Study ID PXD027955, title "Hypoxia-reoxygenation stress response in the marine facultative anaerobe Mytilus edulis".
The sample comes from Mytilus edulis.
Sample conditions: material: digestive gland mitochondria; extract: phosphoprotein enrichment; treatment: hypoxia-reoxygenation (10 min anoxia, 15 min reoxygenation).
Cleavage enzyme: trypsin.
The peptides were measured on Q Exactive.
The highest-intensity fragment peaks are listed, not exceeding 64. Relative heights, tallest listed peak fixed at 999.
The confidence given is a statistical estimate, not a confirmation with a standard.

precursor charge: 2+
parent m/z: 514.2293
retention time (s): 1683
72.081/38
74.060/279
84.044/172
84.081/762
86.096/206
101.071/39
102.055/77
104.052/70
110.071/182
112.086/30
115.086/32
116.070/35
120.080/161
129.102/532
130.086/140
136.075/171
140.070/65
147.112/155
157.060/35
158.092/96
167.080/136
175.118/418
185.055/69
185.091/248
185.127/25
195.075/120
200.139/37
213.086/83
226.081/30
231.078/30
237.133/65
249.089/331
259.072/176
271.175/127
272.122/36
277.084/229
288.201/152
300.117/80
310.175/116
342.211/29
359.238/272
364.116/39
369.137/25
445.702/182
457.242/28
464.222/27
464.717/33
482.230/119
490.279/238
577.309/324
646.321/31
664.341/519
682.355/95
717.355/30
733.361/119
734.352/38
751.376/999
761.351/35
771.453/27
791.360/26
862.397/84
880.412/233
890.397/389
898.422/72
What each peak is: 175.118 (y(1)), 288.201 (y(2)), 359.238 (y(3)), 490.279 (y(4)), 577.309 (y(5)), 664.341 (y(6)), 751.376 (y(7)), 880.412 (y(8)), 277.084 (b(2)), 364.116 (b(3)), 158.092 (y(1)-NH3), 271.175 (y(2)-NH3), 342.211 (y(3)-NH3), 733.361 (y(7)-H2O), 734.352 (y(7)-NH3), 862.397 (y(8)-H2O), 213.086 (b(2)-CH4SO), 259.072 (b(2)-H2O), 300.117 (b(3)-CH4SO), 249.089 (a(2)), 482.230 (precursor-CH4SO++), 185.127 (int(AL)), 84.044 (E-H2O immonium), 86.096 (L/I immonium), 102.055 (E immonium), 104.052 (M immonium), 112.086 (R-NH3 immonium)
Putative IDs: {"M[Oxidation]ESSSMALR": 0.99}
Molecular formula: C39H70N12O16S2 | Calculated mass: 1026.4474 Da | Mass error: -3.3 ppm | Protein match: Guanylate cyclase (MEDL_20073, A0A8S3RGD5) | Species: Mytilus edulis | Stretches of unproven order: none